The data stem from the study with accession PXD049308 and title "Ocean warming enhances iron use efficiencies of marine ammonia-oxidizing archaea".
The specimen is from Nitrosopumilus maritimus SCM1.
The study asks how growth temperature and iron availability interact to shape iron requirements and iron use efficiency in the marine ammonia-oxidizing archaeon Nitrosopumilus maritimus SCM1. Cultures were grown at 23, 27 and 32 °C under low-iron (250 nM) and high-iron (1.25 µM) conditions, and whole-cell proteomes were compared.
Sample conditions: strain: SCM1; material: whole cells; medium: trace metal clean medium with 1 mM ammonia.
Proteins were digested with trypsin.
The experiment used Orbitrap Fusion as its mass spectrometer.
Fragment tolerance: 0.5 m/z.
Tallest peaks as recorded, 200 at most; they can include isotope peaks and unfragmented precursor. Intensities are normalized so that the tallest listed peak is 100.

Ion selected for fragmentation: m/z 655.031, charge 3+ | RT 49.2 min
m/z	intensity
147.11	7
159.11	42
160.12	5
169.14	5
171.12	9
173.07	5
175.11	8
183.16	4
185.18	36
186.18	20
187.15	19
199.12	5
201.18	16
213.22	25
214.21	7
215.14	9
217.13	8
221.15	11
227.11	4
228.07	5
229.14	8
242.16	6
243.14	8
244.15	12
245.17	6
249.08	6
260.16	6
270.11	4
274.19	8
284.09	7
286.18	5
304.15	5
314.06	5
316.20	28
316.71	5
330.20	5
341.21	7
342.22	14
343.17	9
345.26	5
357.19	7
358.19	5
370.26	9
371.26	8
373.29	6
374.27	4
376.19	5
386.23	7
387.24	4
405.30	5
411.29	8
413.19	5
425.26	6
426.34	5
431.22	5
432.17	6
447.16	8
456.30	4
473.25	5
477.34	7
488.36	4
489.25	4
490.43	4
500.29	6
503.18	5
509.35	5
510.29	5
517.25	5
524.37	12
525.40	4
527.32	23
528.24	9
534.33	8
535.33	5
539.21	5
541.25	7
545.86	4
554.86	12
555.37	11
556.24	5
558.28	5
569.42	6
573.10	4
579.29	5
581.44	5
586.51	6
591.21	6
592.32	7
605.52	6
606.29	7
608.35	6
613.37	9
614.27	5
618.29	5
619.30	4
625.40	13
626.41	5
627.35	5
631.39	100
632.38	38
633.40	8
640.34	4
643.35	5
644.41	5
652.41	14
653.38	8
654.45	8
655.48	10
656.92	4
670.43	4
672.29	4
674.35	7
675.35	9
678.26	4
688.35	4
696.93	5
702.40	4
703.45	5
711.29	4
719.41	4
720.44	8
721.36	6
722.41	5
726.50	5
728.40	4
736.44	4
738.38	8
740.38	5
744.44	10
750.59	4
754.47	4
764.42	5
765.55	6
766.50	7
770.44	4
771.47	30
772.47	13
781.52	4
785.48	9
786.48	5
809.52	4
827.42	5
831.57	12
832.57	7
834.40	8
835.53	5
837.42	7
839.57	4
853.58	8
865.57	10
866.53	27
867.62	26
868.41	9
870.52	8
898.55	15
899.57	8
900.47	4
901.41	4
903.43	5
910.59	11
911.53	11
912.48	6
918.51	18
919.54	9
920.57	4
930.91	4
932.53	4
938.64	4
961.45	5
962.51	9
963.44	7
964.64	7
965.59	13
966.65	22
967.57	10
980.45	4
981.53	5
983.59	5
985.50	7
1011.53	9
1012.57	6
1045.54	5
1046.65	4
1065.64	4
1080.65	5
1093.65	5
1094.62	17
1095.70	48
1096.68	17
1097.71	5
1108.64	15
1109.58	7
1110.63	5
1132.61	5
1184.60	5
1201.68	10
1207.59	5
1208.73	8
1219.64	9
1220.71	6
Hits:
* LKDLVTDLFSSIPSGVGSK, 99%
Modified residues: none; Theoretical neutral mass: 1962.0674 Da; Share of listed intensity explained: 23%; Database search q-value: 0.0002; Organism: Nitrosopumilus maritimus; Observed mass: 1962.071 Da; Order taken from the database: L1-K2, L4-V5, G15-G17
Annotated peaks:
147.11: y1
447.16: y5
534.33: y6
631.39: y7
316.20: y7²⁺
744.44: y8
831.57: y9
918.51: y10
1065.64: y11
242.16: b2
357.19: b3
569.42: b5
670.43: b6
785.48: b7
898.55: b8
1045.54: b9
1132.61: b10
1219.64: b11
865.57: b17²⁺
274.19: y3-NH3
613.37: y7-H2O
652.41: b6-H2O
1201.68: b11-H2O
870.52: a8
614.27: y7-H2O+i
632.38: y7+i
786.48: b7+i
832.57: y9+i
899.57: b8+i
919.54: y10+i
1046.65: b9+i
1220.71: b11+i